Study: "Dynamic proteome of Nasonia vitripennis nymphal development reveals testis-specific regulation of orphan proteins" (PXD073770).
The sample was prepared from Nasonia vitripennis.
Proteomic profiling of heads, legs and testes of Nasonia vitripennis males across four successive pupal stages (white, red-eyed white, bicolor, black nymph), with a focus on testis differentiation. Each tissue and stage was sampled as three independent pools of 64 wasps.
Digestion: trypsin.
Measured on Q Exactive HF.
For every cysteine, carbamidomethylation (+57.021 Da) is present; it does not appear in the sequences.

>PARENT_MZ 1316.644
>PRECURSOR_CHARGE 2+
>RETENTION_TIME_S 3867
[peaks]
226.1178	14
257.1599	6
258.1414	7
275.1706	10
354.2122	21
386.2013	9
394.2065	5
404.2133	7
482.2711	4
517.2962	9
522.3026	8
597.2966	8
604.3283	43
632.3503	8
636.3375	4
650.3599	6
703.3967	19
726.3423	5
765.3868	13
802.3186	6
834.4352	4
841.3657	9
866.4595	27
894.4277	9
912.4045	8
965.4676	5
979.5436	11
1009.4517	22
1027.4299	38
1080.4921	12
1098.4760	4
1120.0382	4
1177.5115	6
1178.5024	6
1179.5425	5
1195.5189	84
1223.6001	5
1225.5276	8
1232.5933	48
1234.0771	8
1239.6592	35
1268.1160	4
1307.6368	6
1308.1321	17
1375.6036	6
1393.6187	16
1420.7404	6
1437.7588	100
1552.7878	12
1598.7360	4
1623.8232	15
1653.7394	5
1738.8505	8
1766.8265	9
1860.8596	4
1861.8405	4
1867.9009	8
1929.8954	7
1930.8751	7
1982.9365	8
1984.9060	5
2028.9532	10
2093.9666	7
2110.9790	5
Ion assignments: 275.1706 = y2 | 404.2133 = y3 | 517.2962 = y4 | 604.3283 = y5 | 703.3967 = y6 | 866.4595 = y7 | 979.5436 = y8 | 1239.6592 = y10 | 1437.7588 = y12 | 1552.7878 = y13 | 1623.8232 = y14 | 1738.8505 = y15 | 1867.9009 = y16 | 2110.9790 = y18 | 1120.0382 = y19^2 | 1232.5933 = y21^2 | 1268.1160 = y22^2 | 394.2065 = b4 | 522.3026 = b5 | 650.3599 = b6 | 765.3868 = b7 | 894.4277 = b8 | 1009.4517 = b9 | 1080.4921 = b10 | 1195.5189 = b11 | 1393.6187 = b13 | 1653.7394 = b15 | 1766.8265 = b16 | 1929.8954 = b17 | 2028.9532 = b18 | 257.1599 = y2-H2O | 258.1414 = y2-NH3 | 386.2013 = y3-H2O | 1420.7404 = y12-NH3 | 2093.9666 = y18-NH3 | 1223.6001 = y21-H2O^2 | 632.3503 = b6-H2O | 1177.5115 = b11-H2O | 1178.5024 = b11-NH3 | 1375.6036 = b13-H2O | 1307.6368 = parent-H2O^2 | 1308.1321 = parent-NH3^2 | 226.1178 = internal-PQ | 354.2122 = internal-PQK | 482.2711 = internal-PQKQ | 597.2966 = internal-PQKQD | 636.3375 = internal-PYLYV | 726.3423 = internal-PQKQDE
Candidates, best first:
#1 PAPQKQDEDADPTPYLYVSLEQK, probability 99%
PTMs: none; Elemental formula: C117H178N28O41; Share of listed intensity explained: 85%; Bond coverage: 18 of 22; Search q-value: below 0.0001; Observed mass: 2631.273 Da